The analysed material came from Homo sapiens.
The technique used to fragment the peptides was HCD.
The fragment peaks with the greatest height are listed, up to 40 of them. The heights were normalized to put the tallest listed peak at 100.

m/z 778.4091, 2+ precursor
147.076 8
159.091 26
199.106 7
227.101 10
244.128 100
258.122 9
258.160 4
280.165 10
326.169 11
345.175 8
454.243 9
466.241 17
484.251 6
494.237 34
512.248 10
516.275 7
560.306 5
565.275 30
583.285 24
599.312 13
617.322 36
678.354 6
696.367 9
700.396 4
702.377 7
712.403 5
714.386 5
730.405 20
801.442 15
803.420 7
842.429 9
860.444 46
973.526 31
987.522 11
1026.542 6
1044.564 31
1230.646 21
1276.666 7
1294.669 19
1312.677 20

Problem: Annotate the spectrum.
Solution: {"244.128": "y2", "860.444": "y9", "494.237": "b4-H2O", "973.526": "y10", "1044.564": "y11", "565.275": "b5-H2O", "159.091": "imm(W)", "583.285": "b5", "1230.646": "y12", "1312.677": "b13", "1294.669": "b13-H2O", "326.169": "b3", "512.248": "b4", "227.101": "b2", "842.429": "y9-H2O", "696.367": "b6", "258.122": "internal-WA", "454.243": "internal-PVWA", "147.076": "y1", "345.175": "y3", "803.420": "y8", "199.106": "a2", "702.377": "y7", "484.251": "a4", "678.354": "b6-H2O"}

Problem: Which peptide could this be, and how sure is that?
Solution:
1. EPVWAIGTGKTATPQ 99%

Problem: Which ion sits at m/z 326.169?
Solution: The signal at m/z 326.169 is annotated b3: the first 3 residues (EPV), charge 1+.

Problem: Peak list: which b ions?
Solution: b2, b3, b4, b5, b6 and b13.

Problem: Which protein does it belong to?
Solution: Triosephosphate isomerase (TPI1, P60174), residues 166 to 180.